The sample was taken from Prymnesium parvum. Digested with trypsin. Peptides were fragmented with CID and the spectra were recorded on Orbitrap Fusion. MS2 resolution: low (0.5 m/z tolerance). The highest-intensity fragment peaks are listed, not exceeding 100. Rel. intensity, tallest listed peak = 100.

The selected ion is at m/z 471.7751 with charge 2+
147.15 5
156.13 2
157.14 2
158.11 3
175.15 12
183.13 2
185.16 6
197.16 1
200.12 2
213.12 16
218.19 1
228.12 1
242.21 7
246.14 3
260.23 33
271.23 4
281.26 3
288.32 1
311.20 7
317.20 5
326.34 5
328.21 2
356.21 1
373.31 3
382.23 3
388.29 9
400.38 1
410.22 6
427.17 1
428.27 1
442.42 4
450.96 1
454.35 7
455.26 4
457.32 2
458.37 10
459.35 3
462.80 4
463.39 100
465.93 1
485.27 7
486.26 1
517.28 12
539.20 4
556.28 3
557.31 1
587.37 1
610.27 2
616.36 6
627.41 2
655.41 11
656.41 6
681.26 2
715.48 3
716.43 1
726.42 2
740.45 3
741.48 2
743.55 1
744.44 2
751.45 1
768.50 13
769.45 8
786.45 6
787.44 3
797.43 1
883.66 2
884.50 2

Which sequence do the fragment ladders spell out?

Since the precursor at m/z 471.7751 has charge 2+, its neutral mass is 941.536 Da.

The y ions, taken from the C-terminus, build up from water plus a proton (19.018):
y1 175.15: +156.13 = R
y(n) 458.37: +283.22 = maybe P + W; order not shown
y(n) 715.48: +257.11 = maybe A + W, or C(+57.02) + P, or E + K/Q, or R + T; order not shown
y(n) 786.45: +70.97 = A
Whole peptide (MH+) minus the last y ion: 156.09 = R

b series | from N-terminus | start H+ (1.007):
b(n) 485.27: +484.26 = unidentified residues
b(n) 556.28: +71.01 = A
b(n) 655.41: +99.13 = V
b(n) 768.50: +113.09 = L/I
MH+ - H2O - last b ion: 156.03 = R

Sequence with mass gaps: RA[gap 257.11]AVLR. Read L as L or I.

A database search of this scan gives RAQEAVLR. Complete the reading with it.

Gap 257.11 -> QE (257.101)
Peptide mass: 941.541 Da (calculated).

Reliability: 0.99
Identified fragments: b7 (768.50), y1 (175.15), b6 (655.41), y4 (458.37), b4 (485.27), b6 iso1 (656.41), y7 (786.45), y2-NH3 (271.23), b5-NH3 (539.20), parent-H2O^2 (462.80), y1-NH3 (158.11), a7 (740.45), y7 iso1 (787.44), y4 iso1 (459.35), b5 (556.28), y6 (715.48), a2 (200.12), b4 iso1 (486.26), b5 iso1 (557.31), y6 iso1 (716.43)